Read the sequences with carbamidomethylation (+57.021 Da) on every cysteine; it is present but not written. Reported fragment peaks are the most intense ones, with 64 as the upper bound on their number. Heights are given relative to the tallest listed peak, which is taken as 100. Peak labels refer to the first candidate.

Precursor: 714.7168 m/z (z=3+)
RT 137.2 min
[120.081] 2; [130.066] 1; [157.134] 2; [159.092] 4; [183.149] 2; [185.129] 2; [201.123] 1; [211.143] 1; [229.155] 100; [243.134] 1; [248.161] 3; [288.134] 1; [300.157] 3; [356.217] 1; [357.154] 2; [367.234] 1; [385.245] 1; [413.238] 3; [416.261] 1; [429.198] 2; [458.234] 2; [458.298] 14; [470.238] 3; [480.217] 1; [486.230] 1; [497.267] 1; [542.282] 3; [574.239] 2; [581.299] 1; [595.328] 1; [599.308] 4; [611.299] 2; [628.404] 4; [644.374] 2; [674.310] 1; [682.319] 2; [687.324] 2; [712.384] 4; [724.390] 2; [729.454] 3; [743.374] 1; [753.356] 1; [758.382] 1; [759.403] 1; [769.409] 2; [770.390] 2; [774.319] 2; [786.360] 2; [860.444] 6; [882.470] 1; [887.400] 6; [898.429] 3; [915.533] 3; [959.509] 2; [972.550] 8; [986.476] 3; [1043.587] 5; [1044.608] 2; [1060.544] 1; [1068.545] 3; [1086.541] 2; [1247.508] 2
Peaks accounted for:
  159.092 W immonium
  201.123 b2+
  248.161 y2+
  300.157 int DIA
  413.238 int IAEV
  429.198 int EDIA
  458.298 y4+
  574.239 b5+
  628.404 y6+
  687.324 b6+
  729.454 y7+
  887.400 b8+
  915.533 y8+
  972.550 y9+
  986.476 b9+
  1043.587 y10+
Peptide call: LSEEDIAEVIAGWTGIPLTK
Confidence: very strong, 99%
Elemental formula: C97H156N22O32
Calculated mass: 2141.1256 Da
Backbone bonds with an ion: 12 of 19
From protein: ATP-dependent Clp protease ATP-binding subunit ClpC (clpC, Q99W78)
Location: 471-490
Peptide ends: one end was not made by the enzyme
Order taken from the database: L1-S2, E3-D5, A7-E8, G15-I16, P17-L18, T19-K20

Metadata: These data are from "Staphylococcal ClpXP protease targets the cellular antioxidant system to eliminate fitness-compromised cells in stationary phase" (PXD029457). This one is from Staphylococcus aureus. Cleavage enzyme: trypsin. Acquired on Orbitrap Fusion Lumos.